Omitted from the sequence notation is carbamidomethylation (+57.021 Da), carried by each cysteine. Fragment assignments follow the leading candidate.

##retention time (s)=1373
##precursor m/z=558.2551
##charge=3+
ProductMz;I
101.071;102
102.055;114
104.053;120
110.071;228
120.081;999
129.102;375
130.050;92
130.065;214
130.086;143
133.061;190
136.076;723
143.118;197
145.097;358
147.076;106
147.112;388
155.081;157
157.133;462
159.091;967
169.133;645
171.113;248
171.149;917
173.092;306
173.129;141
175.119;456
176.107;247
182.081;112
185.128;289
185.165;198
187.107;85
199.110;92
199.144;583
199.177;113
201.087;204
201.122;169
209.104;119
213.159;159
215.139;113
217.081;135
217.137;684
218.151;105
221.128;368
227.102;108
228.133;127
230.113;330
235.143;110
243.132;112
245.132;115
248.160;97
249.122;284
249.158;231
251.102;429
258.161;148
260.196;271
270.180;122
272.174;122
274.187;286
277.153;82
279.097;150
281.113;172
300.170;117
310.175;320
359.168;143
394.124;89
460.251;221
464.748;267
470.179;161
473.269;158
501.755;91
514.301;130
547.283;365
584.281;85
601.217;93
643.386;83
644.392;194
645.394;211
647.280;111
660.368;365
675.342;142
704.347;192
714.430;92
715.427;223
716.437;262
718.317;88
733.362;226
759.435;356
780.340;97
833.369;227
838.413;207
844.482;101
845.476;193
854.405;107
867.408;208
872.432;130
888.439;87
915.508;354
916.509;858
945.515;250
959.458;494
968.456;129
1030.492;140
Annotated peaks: y_1 +R = 175.119, y_2 +V = 274.187, y_4 +GE = 460.251, y_5 +S = 547.283, y_6 +W = 733.362, y_8 +PE = 959.458, y_9 +A = 1030.492, y_10^2 +H = 584.281, y_13^2 +MNM(+15.99) = 780.340, b_2 +IM = 245.132, a_2 = 217.137, E immonium = 102.055, M immonium = 104.053, H immonium = 110.071, W immonium = 159.091
Likeliest peptide: IMNM(+15.99)HAPEWSGEVR - 0.95
Monoisotopic mass: 1671.7497 Da; Mass error: -3.7 ppm; Bonds covered: 10 of 13; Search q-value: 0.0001; Precursor neutral mass: 1671.743 Da; Order not fixed by the main ion series: N3-M4, P7-E8, G11-E12

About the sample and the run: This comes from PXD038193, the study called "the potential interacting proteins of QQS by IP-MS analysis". Source organism: Arabidopsis thaliana. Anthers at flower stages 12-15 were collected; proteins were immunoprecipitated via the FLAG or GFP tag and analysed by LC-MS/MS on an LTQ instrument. Conditions of this sample: material: anthers; time: flower stage 12-15; genotype: wild type; extract: anti-FLAG immunoprecipitation. The digest was prepared with trypsin. The spectra come from LTQ, and fragmentation was by HCD.